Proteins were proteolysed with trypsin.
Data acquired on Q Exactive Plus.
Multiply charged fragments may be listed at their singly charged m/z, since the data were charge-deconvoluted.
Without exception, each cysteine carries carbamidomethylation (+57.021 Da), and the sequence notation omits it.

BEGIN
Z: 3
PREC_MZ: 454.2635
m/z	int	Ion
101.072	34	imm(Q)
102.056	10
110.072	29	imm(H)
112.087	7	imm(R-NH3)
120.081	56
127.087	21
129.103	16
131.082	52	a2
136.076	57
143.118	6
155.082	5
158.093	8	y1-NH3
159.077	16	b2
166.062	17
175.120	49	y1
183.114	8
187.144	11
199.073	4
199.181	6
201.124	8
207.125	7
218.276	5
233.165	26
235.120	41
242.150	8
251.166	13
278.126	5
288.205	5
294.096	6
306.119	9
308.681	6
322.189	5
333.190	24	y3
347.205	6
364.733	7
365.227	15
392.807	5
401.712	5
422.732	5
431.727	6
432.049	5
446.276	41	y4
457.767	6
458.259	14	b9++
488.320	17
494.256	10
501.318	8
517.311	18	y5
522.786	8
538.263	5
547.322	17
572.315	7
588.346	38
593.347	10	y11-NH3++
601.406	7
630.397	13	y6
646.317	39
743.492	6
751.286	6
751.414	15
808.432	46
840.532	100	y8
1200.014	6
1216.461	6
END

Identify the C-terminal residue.
Arginine (R).

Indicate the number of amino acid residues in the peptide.
It has 13 residues.

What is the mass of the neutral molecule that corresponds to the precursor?
It is 1359.769 Da, since (m/z − 1.00728) × 3 gives that value.

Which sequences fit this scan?
SAQPHPLIAIASR
Confidence: 0.99

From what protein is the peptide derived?
4-hydroxythreonine-4-phosphate dehydrogenase (pdxA, Q9I5U4), residues 26 to 38.

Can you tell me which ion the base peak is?
At m/z 840.532: y8, corresponding to the last 8 residues (PLIAIASR), charge 1+.

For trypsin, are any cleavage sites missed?
None present.